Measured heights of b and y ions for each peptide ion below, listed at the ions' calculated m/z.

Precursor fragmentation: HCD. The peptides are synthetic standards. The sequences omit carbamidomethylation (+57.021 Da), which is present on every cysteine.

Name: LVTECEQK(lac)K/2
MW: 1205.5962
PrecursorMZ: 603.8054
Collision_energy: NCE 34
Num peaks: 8
147.113 67 y1
213.160 100 b2
314.207 14 b3
347.229 62 y2
475.287 26 y3
547.263 10 y8^2
893.403 9 y6
1093.519 25 y8

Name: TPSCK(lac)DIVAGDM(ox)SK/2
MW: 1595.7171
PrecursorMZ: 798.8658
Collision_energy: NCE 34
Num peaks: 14
147.113 28 y1
199.108 55 b2
234.145 28 y2
286.140 17 b3
381.180 39 y3
496.207 12 y4
553.229 53 y5
624.266 100 y6
646.286 11 b5
723.334 71 y7
836.418 33 y8
951.445 56 y9
1101.525 6 b10
1151.561 33 y10

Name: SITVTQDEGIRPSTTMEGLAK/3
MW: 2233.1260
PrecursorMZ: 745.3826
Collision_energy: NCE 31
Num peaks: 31
147.113 23 y1
201.123 31 b2
218.150 8 y2
302.171 11 b3
331.234 1 y3
388.255 3 y4
401.239 2 b4
502.287 2 b5
517.298 5 y5
517.763 2 y10^2
595.814 3 y11^2
630.346 1 b6
652.356 1 y12^2
680.866 2 y13^2
745.373 100 b7
745.388 100 y14^2
749.386 1 y7
793.905 1 b15^2
802.901 6 y15^2
850.434 1 y8
866.930 7 y16^2
917.454 39 y17^2
937.466 1 y9
966.988 8 y18^2
1008.999 2 b19^2
1017.512 27 y19^2
1044.518 1 b20^2
1044.521 1 b10
1190.620 1 y11
1489.768 1 y14
1604.795 1 y15

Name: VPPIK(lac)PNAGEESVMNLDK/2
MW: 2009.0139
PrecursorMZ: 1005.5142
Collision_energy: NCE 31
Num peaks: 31
147.113 19 y1
197.128 30 b2
262.140 6 y2
294.181 16 b3
375.224 9 y3
407.265 8 b4
489.267 18 y4
607.381 69 b5
620.307 10 y5
646.330 11 b12^2
704.434 1 b6
802.385 1 y14^2
806.408 3 y7
818.406 5 b15^2
889.514 1 b8
907.454 20 y16^2
955.980 100 y17^2
1064.493 2 y9
1075.578 1 b10
1121.514 7 y10
1192.551 5 y11
1204.621 2 b11
1291.653 4 b12
1306.594 7 y12
1390.721 1 b13
1403.647 62 y13
1521.762 3 b14
1603.763 7 y14
1635.805 1 b15
1716.847 1 y15
1813.900 28 y16

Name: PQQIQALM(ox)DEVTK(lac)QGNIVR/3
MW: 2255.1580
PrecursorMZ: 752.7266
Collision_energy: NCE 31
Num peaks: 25
175.119 100 y1
226.119 23 b2
274.187 28 y2
343.701 3 y6^2
354.177 24 b3
387.271 19 y3
467.261 25 b4
494.283 15 y8^2
501.314 4 y4
558.336 18 y5
595.320 29 b5
666.357 11 b6
686.394 26 y6
739.369 2 y12^2
779.441 14 b7
785.893 3 b13^2
886.510 12 y7
926.476 2 b8
987.558 53 y8
991.996 22 b17^2
1086.627 3 y9
1170.546 4 b10
1269.614 6 b11
1330.696 1 y11
1370.662 2 b12

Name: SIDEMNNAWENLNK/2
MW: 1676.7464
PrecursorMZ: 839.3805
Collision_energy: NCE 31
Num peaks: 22
147.113 40 y1
201.123 100 b2
261.156 73 y2
316.150 84 b3
374.240 19 y3
445.193 34 b4
488.283 62 y4
576.233 4 b5
617.325 47 y5
690.276 9 b6
803.405 62 y6
804.319 4 b7
874.442 39 y7
875.356 9 b8
988.485 34 y8
1061.436 12 b9
1102.528 53 y9
1190.478 1 b10
1233.568 32 y10
1304.521 1 b11
1362.611 13 y11
1477.638 11 y12